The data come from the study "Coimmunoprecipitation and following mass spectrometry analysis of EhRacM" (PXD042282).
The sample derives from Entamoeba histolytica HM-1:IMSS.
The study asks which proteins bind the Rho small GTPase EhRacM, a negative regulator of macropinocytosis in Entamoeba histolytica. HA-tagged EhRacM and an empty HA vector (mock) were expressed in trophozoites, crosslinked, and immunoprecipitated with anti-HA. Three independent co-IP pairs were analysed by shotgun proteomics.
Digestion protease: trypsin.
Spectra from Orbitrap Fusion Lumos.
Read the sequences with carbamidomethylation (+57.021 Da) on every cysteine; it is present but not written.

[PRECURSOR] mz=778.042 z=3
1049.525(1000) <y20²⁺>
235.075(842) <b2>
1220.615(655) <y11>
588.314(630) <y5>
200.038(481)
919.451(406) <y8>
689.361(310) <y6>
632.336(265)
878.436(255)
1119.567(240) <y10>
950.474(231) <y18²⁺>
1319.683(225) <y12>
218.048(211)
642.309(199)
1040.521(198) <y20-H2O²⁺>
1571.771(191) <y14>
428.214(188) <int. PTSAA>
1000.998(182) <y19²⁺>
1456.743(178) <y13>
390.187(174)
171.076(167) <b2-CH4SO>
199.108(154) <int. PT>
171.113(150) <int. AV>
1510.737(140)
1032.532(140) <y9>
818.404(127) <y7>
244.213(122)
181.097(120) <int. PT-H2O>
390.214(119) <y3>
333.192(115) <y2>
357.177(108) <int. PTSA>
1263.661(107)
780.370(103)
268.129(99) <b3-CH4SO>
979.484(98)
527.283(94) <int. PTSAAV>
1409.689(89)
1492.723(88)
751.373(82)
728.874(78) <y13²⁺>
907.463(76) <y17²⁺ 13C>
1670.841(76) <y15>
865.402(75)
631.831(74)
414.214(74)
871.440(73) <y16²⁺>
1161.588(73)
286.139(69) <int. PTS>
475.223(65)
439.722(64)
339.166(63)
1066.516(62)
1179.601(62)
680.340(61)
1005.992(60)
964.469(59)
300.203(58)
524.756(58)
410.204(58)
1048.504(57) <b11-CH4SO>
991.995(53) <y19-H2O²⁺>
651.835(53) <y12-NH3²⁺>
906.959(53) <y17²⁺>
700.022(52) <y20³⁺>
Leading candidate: SM[Oxidation]PTSAAVDHVTSITETPTGWK, probability 0.99
PTMs: oxidation on M2
Calculated mass: 2331.1053 Da
Bond coverage: 18 of 21
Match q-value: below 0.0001
Protein: Phosphoglucomutase (PGM, O15820)
Position in protein: 334-355
Organism: Entamoeba histolytica
Measured neutral mass: 2331.104 Da